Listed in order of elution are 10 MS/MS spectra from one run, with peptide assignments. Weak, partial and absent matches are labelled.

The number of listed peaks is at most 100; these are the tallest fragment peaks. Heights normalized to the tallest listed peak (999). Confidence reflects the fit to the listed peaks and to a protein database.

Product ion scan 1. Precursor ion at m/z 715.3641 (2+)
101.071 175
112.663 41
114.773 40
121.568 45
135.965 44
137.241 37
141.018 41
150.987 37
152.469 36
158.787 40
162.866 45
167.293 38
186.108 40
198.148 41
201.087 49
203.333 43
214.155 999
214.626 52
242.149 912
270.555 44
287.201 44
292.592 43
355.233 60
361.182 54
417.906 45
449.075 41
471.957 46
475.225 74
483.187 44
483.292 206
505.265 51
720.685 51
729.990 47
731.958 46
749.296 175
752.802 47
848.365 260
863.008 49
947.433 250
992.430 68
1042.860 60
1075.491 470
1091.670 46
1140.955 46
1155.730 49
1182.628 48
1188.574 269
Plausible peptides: {"(cam)-ALIQVVNC(cam)NGER": 0.70}
Observed mass: 1428.714 Da
What each peak is: 214.155 a2, 242.149 b2, 1075.491 y9, 1188.574 y10, 848.365 y7, 947.433 y8, 483.292 b4, 101.071 a1, 749.296 y6, 475.225 y4, 355.233 b3, 361.182 y3

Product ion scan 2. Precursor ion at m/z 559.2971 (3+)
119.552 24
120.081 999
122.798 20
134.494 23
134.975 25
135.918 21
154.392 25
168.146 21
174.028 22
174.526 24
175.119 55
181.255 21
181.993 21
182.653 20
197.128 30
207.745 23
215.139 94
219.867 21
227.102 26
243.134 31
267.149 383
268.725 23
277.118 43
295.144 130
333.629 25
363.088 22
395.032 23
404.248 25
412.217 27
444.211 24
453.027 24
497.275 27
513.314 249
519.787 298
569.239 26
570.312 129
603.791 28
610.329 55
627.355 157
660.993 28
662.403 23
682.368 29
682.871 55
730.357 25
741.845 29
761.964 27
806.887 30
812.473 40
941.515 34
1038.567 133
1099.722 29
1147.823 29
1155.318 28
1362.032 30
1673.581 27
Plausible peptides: {"FFEITPEK(cam)NPQLR": 0.75}
Observed mass: 1674.869 Da
What each peak is: 120.081 imm. F, 267.149 a2, 519.787 y8(2+), 513.314 y4, 627.355 y5, 1038.567 y8, 295.144 b2, 570.312 y9(2+), 215.139 internal-IT, 610.329 y5-17, 175.119 y1, 277.118 internal-FE, 812.473 y6, 941.515 y7, 243.134 internal-EI, 197.128 internal-IT-18, 682.368 y11-18(2+), 412.217 internal-PEK(cam), 227.102 internal-PE

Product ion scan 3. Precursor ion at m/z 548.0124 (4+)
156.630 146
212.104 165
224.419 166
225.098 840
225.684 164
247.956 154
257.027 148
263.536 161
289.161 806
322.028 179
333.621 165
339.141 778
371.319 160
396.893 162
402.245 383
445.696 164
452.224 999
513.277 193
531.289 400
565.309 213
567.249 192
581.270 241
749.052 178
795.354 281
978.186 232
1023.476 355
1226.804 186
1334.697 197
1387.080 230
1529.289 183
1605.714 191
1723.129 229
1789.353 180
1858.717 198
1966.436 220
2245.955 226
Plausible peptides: {"SHNILETSFHSEFEEINR": 0.90}
Chemical formula: C95H141N27O33; Precursor mass error: +0.9 ppm; Matched intensity: 49%; Observed mass: 2188.020 Da
What each peak is: 452.224 b4, 225.098 b2, 289.161 y2, 339.141 b3, 531.289 y4, 402.245 y3, 1023.476 y8, 565.309 b5, 513.277 y4-18

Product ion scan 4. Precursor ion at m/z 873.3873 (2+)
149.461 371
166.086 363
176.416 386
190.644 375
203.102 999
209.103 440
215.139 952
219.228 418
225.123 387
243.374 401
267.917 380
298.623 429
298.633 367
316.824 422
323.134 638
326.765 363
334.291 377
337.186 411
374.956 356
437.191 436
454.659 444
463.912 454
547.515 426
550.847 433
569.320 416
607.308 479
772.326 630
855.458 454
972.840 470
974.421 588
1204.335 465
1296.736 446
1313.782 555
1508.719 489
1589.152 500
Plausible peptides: {"ELDGPIM(ox)FVDDSHAPS": 0.60}
Observed mass: 1744.760 Da
What each peak is: 203.102 y2, 215.139 a2, 772.326 b14(2+), 974.421 y9, 607.308 b6-18, 225.123 b2-18

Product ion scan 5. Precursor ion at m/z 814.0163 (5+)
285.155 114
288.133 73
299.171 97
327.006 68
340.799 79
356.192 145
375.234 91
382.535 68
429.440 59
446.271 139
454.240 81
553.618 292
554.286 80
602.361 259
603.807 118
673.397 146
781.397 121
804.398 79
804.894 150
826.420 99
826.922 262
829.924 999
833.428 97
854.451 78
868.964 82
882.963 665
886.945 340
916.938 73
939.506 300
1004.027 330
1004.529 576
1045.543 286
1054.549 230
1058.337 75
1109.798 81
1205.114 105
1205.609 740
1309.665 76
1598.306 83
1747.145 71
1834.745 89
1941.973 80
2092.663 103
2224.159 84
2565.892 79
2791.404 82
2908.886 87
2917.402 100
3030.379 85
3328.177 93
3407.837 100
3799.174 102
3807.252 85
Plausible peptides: {"(cam)-LNALKPDNRIESEGGLIETWNPNNKPFQC(cam)AGVALSR": 0.35}
Observed mass: 4065.045 Da
What each peak is: 829.924 y15(2+), 1205.609 y11, 882.963 b16(2+), 1004.529 b18(2+) 13C, 886.945 y16(2+), 1004.027 b18(2+), 939.506 b17(2+), 553.618 y15(3+), 1045.543 b19-18(2+), 602.361 y6, 1054.549 b19(2+), 673.397 y7, 356.192 b3, 446.271 y4, 781.397 y14(2+), 285.155 b2, 826.420 b15(2+), 833.428 y8, 299.171 internal-NAL, 375.234 y3, 454.240 internal-PNNK, 288.133 internal-TW

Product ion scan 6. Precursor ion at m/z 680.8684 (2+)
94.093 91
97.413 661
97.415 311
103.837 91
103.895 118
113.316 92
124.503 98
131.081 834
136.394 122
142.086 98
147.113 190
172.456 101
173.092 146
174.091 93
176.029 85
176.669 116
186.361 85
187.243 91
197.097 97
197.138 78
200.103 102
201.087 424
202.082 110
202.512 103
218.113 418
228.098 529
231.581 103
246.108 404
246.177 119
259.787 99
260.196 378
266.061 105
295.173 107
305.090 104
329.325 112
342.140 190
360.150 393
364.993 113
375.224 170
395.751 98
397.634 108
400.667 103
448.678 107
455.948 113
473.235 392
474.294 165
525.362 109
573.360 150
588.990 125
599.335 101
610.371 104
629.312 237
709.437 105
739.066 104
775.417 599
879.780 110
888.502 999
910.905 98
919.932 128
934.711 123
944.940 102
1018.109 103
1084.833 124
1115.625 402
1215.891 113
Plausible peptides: {"(cam)-TSNILSDVVDLK": 0.70}
Observed mass: 1359.722 Da
What each peak is: 888.502 y8, 131.081 a1, 775.417 y7, 228.098 b2-18, 218.113 a2, 246.108 b2, 1115.625 y10, 360.150 b3, 473.235 b4, 260.196 y2, 342.140 b3-18, 147.113 y1, 375.224 y3, 474.294 y4, 573.360 y5, 202.082 internal-SN

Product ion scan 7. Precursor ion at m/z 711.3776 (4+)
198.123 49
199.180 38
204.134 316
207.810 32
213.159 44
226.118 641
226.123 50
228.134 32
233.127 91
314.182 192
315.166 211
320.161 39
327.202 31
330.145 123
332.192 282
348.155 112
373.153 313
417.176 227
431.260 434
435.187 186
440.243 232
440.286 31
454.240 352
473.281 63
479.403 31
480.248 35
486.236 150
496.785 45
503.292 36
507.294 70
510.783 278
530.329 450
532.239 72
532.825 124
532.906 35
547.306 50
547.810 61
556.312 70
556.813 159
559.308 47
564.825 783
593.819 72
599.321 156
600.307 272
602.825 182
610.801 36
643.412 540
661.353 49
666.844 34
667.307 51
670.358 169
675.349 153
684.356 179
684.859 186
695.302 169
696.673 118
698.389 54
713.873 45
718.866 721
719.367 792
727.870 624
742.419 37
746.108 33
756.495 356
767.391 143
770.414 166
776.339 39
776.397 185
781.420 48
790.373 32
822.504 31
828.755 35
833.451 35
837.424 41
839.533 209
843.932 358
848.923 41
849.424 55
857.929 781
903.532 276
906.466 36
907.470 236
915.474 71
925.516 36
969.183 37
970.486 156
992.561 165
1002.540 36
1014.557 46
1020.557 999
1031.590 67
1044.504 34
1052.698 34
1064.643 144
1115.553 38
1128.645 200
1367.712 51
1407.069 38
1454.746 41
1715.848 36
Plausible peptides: {"TLNRN(deam)GLHLPSYSPYPQM(ox)IIVVQGK": 0.85, "TLN(deam)RNGLHLPSYSPYPQM(ox)IIVVQGK": 0.10}
Localization is not certain.
Chemical formula: C128H204N34O37S; Precursor mass error: -1.2 ppm; Matched intensity: 84%; Observed mass: 2841.481 Da
What each peak is, taking the likeliest candidate: 1020.557 b9, 719.367 b13-18(2+) 13C, 564.825 y10(2+), 857.929 b15(2+), 718.866 b13-18(2+), 226.118 internal-PQ, 727.870 b13(2+), 643.412 y6, 530.329 y5, 431.260 y4, 756.495 y7, 454.240 b8(2+), 204.134 y2, 373.153 internal-PQM(ox), 332.192 y3, 510.783 b9(2+), 903.532 y8, 600.307 b5, 907.470 b8, 315.166 y3-17, 839.533 y8-64, 1128.645 y10, 314.182 y3-18, 684.859 b12(2+) 13C, 435.187 internal-PSYS, 776.397 b14(2+), 602.825 b11(2+), 684.356 b12(2+), 695.302 internal-PSYSPY, 770.414 b7, 992.561 a9, 970.486 b17(2+), 599.321 internal-PQM(ox)II, 675.349 b12-18(2+), 486.236 internal-PYPQ, 1064.643 y10-64, 767.391 b14-18(2+), 532.825 y10-64(2+), 330.145 internal-PSY-18, 348.155 internal-PSY, 532.239 internal-PSYSP, 593.819 b11-18(2+), 556.312 y10-17(2+), 1031.590 y9, 473.281 internal-M(ox)IIV, 849.424 b15-17(2+), 698.389 internal-PQM(ox)IIV, 1367.712 b12, 198.123 internal-PQ-28, 559.308 b10(2+), 1014.557 y9-17, 213.159 internal-IV, 1454.746 b13, 848.923 b15-18(2+), 320.161 b6-18(2+), 742.419 a7, 1002.540 b9-18, 228.134 internal-LN, 440.286 internal-IVVQ, 327.202 internal-VVQ

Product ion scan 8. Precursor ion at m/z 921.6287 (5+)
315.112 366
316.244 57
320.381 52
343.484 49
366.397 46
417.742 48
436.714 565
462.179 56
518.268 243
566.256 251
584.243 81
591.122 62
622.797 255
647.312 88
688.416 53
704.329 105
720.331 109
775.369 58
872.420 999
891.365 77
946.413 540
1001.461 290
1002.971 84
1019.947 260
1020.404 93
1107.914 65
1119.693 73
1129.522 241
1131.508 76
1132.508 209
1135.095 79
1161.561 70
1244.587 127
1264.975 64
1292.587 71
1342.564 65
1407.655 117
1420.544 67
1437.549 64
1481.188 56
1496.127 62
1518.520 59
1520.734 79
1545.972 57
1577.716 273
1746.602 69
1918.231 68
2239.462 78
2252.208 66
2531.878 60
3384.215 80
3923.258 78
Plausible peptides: {"RPSYTN(deam)GPQEIYIQQGNGIFGMIFPGC(cam)PSTYQEPQESQQR": 0.80}
Observed mass: 4603.107 Da
What each peak is: 872.420 y7, 436.714 y7(2+), 946.413 y16(2+), 315.112 internal-PGC(cam), 1001.461 y8, 1577.716 y13, 1019.947 y17(2+), 622.797 b11(2+), 566.256 b10(2+), 518.268 y4, 1129.522 y9, 1244.587 b11, 1407.655 b12, 720.331 b6, 704.329 b12(2+), 647.312 y5, 1002.971 b18(2+), 1520.734 b13, 1131.508 b10, 1292.587 y10, 1161.561 b21(2+), 775.369 y6, 462.179 internal-FPGC(cam)

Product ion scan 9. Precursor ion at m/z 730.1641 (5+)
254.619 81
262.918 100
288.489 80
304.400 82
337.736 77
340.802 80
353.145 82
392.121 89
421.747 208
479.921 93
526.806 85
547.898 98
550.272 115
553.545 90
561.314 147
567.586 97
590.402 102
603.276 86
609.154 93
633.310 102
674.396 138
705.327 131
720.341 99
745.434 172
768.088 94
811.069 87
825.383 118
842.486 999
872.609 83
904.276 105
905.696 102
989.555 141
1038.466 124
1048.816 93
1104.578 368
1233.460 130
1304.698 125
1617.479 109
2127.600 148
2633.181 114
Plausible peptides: {"HNIGQTSSPDIYNPQAGSVTTATSLDFPALSWLR picked at isotope +2": 0.60, "HNIGQTSSPDIYN(deam)PQAGSVTTATSLDFPALSWLR picked at isotope +1": 0.25, "HNIGQTSSPDIYNPQ(deam)AGSVTTATSLDFPALSWLR picked at isotope +1": 0.05}
Either deamidation, or the instrument picked a heavier isotope.
Observed mass: 3645.784 Da (M+2 peak)
What each peak is, taking the likeliest candidate: 842.486 y7, 1104.578 y9, 421.747 y7(2+), 745.434 y6, 561.314 y4, 989.555 y8, 674.396 y5, 705.327 b13-18(2+), 1304.698 y11, 825.383 b8, 550.272 b5, 633.310 b6-18, 720.341 b7-18, 603.276 internal-PDIYN

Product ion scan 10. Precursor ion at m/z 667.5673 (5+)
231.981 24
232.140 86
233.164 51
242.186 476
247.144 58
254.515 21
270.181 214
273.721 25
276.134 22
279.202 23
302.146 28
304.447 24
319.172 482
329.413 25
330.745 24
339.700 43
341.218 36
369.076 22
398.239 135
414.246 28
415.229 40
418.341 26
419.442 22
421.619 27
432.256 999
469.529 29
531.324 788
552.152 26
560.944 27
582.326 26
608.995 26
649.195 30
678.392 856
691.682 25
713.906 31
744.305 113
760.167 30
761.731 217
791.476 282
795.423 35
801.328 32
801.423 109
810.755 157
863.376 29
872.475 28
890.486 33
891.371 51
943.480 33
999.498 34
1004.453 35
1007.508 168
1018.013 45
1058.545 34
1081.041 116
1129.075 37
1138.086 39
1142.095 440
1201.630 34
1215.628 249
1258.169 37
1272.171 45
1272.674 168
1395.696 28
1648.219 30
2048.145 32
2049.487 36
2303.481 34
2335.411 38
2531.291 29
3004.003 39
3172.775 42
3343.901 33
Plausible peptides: {"(cam)-IVQFQSKPNTILLPHHADADFLLFVLSGR": 0.35}
Observed mass: 3332.800 Da
What each peak is: 432.256 y4, 678.392 y6, 531.324 y5, 319.172 y3, 242.186 a2, 1142.095 b20(2+), 791.476 y7, 1215.628 b21(2+), 761.731 b20(3+), 270.181 b2, 810.755 b21(3+), 398.239 b3, 232.140 y2, 247.144 internal-FV, 1272.171 b22(2+), 339.700 y6(2+), 415.229 y4-17, 713.906 b12(2+), 302.146 y3-17, 414.246 y4-18, 276.134 internal-QF

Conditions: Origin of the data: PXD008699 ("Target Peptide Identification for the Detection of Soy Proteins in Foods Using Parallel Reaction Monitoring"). Source species: Glycine max. The study sought target peptides for detecting soy protein in foods such as a cookie matrix using parallel reaction monitoring. Soy ingredients were extracted and digested and analysed by data-dependent discovery LC-MS/MS to find candidate peptides. Experimental condition: material: seed (soy ingredient); extract: Tris-HCl urea DTT PVPP buffer, tryptic digest. The digesting enzyme was trypsin. The measurements used Q Exactive as the mass spectrometer and HCD for fragmentation.